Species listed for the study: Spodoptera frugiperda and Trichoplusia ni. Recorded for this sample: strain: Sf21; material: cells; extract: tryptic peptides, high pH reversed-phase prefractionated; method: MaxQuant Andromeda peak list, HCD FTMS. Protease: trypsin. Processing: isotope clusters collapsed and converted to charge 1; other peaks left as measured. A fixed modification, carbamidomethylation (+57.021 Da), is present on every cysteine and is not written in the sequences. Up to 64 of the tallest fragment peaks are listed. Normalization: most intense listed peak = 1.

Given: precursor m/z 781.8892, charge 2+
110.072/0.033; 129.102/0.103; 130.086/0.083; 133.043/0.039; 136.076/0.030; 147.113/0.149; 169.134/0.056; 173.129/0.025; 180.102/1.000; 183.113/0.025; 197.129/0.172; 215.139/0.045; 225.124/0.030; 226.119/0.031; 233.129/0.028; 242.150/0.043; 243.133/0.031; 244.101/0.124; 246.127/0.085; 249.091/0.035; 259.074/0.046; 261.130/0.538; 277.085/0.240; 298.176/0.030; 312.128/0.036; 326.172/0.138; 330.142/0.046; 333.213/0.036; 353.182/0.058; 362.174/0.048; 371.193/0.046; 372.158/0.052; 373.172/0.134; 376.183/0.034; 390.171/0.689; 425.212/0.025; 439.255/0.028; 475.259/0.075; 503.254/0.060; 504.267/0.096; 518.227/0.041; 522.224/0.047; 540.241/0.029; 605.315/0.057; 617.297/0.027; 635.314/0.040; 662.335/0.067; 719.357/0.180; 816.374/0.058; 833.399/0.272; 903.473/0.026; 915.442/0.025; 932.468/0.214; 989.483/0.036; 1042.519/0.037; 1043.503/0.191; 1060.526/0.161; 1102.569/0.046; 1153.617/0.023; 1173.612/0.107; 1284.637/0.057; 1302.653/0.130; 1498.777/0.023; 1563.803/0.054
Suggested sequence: IM(+15.99)EIQVNGGTIEDK (very high, 99%)
Modified residues: oxidation on M2; Molecular formula: C65H111N17O25S; Calculated mass: 1561.7658 Da; Precursor error: -1.2 ppm; Bond coverage: 10 of 13; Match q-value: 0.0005; Precursor neutral mass: 1561.764 Da; Peptide ends: one end was not made by the enzyme; Order taken from the database: I1-M2, I11-D13
Ion assignments:
390.17  b3+
261.13  b2+
833.40  y8+
277.09  int. M(+15.99)E
932.47  y9+
1043.50  y10-NH3+
719.36  y7+
197.13  b2-CH4SO+
1060.53  y10+
147.11  y1+
326.17  b3-CH4SO+
373.17  y3-H2O+
1302.65  y12+
1173.61  y11+
129.10  y1-H2O+
504.27  y4+
130.09  y1-NH3+
475.26  a4+
662.34  y6+
503.25  b4+
353.18  int. EIQ-H2O
816.37  y8-NH3+
605.32  y5+
372.16  b3-H2O+
362.17  a3+
259.07  int. M(+15.99)E-H2O
330.14  int. NGGT
371.19  int. EIQ
215.14  int. TI
242.15  int. IQ
518.23  int. M(+15.99)EIQ
1042.52  y10-H2O+
249.09  int. M(+15.99)E-CO
243.13  int. EI
225.12  int. EI-H2O
439.26  b4-CH4SO+
233.13  a2+
915.44  y9-NH3+